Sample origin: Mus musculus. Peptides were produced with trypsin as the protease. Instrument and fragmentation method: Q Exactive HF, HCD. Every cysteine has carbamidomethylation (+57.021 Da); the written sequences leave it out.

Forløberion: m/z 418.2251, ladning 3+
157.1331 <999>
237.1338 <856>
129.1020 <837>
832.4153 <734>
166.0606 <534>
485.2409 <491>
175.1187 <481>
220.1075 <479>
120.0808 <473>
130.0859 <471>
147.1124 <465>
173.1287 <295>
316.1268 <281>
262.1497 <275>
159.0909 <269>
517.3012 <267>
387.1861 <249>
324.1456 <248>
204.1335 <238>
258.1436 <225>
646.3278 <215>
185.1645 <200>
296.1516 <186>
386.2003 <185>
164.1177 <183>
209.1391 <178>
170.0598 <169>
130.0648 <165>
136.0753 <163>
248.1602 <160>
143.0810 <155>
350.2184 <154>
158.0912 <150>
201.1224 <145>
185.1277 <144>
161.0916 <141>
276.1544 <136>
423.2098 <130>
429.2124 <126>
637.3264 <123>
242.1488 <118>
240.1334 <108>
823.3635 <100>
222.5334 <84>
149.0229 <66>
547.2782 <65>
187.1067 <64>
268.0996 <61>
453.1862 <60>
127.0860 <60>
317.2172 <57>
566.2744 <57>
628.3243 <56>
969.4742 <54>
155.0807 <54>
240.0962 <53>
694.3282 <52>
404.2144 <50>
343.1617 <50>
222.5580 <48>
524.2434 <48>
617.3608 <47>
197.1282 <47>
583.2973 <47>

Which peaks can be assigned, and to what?
y1-H2O 129.1020
y1-NH3 130.0859
y1 147.1124
a2 157.1331
imm. W 159.0909
b2 185.1277
y2-H2O 258.1436
y2 276.1544
LVH internal 350.2184
y3-H2O 386.2003
y3-NH3 387.1861
y3 404.2144
VHW internal 423.2098
WEL internal 429.2124
HWE internal 453.1862
y7²⁺ 485.2409
y4 517.3012
y5-H2O 628.3243
y6 832.4153
y7 969.4742

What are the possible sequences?
ALVHWELQEK
Confidence in the match: firm
Also possible: n/a

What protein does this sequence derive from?
Spindle and centriole-associated protein 1 (Spice1, Q8C804), residues 61 to 70.

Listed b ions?
b2.